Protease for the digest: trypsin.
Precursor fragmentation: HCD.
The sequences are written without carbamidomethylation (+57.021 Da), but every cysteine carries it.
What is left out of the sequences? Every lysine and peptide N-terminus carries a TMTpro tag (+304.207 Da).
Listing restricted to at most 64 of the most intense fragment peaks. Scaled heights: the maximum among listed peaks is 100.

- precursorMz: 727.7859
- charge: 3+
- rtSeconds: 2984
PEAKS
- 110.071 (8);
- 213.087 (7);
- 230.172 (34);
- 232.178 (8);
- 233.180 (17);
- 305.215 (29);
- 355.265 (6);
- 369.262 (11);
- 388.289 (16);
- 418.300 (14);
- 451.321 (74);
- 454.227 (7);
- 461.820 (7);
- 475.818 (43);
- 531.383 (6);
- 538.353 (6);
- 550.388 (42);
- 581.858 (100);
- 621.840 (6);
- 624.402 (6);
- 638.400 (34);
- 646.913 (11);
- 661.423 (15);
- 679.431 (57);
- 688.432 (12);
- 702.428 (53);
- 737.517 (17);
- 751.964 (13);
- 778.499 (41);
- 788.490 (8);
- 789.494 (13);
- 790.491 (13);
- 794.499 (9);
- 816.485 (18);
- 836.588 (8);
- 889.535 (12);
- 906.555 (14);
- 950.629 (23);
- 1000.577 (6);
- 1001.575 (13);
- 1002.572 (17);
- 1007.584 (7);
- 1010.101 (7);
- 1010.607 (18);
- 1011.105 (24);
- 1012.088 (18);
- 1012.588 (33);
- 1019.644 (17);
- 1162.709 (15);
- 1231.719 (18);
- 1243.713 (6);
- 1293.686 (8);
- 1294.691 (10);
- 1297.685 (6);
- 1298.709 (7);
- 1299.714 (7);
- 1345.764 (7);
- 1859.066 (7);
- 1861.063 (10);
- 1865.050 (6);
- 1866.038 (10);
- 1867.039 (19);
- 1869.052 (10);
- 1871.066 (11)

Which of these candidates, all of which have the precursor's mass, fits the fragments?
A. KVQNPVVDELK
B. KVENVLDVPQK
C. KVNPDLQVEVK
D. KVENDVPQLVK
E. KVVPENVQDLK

C, i.e. KVNPDLQVEVK.

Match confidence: high, 99%
Fragment ions:
581.858,b5 2+
451.321,y1
679.431,y3
702.428,b7 2+
475.818,b3 2+
550.388,y2
778.499,y4
638.400,b6 2+
305.215,tag ion
950.629,b3
816.485,b9 2+
1231.719,y8
737.517,b1
1019.644,y6
1162.709,b5
661.423,y3-H2O
906.555,y5
751.964,b8 2+
889.535,y5-NH3
369.262,b1 2+
836.588,b2
1345.764,y9
454.227,PDLQ internal
213.087,PD internal